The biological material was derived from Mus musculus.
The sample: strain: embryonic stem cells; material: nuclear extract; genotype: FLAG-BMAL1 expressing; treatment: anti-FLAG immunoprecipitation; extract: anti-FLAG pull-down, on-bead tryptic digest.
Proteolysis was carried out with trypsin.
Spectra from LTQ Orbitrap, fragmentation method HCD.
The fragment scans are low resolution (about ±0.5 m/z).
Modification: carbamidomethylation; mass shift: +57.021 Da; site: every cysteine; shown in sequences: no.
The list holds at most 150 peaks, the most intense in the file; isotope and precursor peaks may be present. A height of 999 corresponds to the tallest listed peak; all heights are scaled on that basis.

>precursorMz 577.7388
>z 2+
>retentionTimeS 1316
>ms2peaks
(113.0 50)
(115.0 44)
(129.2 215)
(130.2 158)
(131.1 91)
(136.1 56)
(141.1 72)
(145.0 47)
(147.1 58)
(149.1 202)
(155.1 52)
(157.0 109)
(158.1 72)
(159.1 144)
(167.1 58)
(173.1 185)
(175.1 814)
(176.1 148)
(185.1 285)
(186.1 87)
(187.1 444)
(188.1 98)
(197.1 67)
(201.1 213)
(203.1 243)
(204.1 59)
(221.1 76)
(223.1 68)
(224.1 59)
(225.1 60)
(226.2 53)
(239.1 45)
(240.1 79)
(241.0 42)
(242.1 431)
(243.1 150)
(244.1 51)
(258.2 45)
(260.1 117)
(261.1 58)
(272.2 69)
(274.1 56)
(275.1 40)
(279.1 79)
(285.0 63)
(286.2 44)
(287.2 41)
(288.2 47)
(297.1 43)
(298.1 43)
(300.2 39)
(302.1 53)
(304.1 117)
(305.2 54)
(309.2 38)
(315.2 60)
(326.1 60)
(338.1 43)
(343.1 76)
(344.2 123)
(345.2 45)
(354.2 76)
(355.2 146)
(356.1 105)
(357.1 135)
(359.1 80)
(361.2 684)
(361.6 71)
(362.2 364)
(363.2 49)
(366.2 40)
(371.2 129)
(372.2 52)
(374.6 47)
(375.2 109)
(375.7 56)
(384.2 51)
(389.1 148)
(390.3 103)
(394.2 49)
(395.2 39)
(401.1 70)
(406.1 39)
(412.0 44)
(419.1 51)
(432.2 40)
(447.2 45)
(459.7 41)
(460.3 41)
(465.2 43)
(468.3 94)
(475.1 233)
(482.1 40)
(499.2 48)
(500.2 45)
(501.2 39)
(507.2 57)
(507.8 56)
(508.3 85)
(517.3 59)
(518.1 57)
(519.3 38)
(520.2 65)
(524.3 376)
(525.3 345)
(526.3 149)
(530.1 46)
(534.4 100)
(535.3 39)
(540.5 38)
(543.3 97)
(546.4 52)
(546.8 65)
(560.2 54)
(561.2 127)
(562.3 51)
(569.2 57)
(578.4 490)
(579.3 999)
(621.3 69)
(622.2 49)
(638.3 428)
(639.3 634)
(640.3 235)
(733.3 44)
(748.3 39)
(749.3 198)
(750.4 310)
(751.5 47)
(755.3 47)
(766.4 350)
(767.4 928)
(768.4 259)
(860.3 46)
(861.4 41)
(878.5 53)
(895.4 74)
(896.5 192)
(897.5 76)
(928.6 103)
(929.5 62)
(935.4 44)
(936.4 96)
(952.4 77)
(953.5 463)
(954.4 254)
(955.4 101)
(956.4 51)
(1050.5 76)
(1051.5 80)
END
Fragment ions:
304.1,y2
361.2,y3
524.3,y4
638.3,y5
766.4,y6
895.4,y7
952.4,y8
203.1,b2
260.1,b3
389.1,b4
517.3,b5
157.0,y1-H2O
344.2,y3-NH3
621.3,y5-NH3
748.3,y6-H2O
749.3,y6-NH3
935.4,y8-NH3
185.1,b2-H2O
242.1,b3-H2O
371.2,b4-H2O
499.2,b5-H2O
175.1,y1 or a2
136.1,imm. Y
Candidate peptides:
1. DSGEQNYGER | almost certain
Modified residues: none
Chemical formula: C45H67N15O21
Mass error: -0.5 ppm
Explained intensity: 26%
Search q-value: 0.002
From protein: Transformer-2 protein homolog beta (Tra2b, P62996)
Position in protein: 3-12
Organism: Mus musculus
Residues the ladder does not order: D1-S2, E9-R10